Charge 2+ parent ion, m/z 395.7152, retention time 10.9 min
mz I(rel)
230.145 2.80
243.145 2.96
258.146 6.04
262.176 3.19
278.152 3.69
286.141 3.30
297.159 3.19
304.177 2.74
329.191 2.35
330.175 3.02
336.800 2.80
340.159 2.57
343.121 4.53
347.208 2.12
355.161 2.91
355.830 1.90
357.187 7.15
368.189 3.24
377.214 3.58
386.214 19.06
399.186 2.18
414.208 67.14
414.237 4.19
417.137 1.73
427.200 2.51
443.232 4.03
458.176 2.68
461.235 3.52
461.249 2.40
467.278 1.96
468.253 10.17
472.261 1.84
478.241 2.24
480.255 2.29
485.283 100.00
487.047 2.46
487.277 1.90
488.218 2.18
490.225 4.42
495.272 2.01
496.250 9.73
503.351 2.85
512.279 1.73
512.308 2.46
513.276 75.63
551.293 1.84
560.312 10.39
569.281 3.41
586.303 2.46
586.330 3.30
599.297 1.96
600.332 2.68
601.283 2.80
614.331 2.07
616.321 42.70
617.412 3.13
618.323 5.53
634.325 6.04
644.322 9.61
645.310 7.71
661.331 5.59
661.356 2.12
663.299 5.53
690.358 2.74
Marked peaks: 278.152 [y2+], 634.325 [y6+], 357.187 [b3+], 414.208 [b4+], 513.276 [b5+], 644.322 [b6+], 340.159 [b3-NH3+], 496.250 [b5-NH3+], 329.191 [a3+], 386.214 [a4+], 485.283 [a5+], 616.321 [a6+], 286.141 [int EGV]
Proposed peptide: RAEGVMK (fair, 80%); other (speculative, 20%)
Observed mass: 789.416 Da

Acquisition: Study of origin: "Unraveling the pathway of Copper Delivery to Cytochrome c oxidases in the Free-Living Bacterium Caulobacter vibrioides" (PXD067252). Biological source: Caulobacter vibrioides NA1000. Experimental condition: strain: NA1000; material: whole cells. Proteins were subjected to digestion with trypsin. Instrument for these spectra: timsTOF Pro.